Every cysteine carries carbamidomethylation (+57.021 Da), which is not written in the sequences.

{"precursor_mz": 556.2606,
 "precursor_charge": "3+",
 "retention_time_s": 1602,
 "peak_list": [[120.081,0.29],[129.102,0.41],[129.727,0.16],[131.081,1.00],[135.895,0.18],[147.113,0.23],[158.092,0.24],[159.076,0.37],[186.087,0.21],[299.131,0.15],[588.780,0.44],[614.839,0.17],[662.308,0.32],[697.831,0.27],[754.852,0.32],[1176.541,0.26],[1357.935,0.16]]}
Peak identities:
147.113 y1
1176.541 y10
588.780 y10²⁺
662.308 y11²⁺
697.831 y12²⁺
754.852 y13²⁺
159.076 b2
129.102 y1-H2O
131.081 a2
158.092 int(AN-CO)
186.087 int(AN)
120.081 F immonium
Ranking:
* SANAFSNDDKNQVEK - 0.90
Theoretical neutral mass: 1665.7594 Da
Cleavages seen: 5 of 14
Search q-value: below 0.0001
Source protein: Spore cortex protein (BATR1942_11680, A0ABM5LZT9)
Protein positions: 159-173
Precursor neutral mass: 1665.760 Da
Residues the ladder does not order: S1-A2, S6-E14

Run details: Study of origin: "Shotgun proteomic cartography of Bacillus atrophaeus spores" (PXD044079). This one is from Bacillus atrophaeus ATCC 9372. The peptides result from digestion with trypsin. Spectra from Q Exactive HF.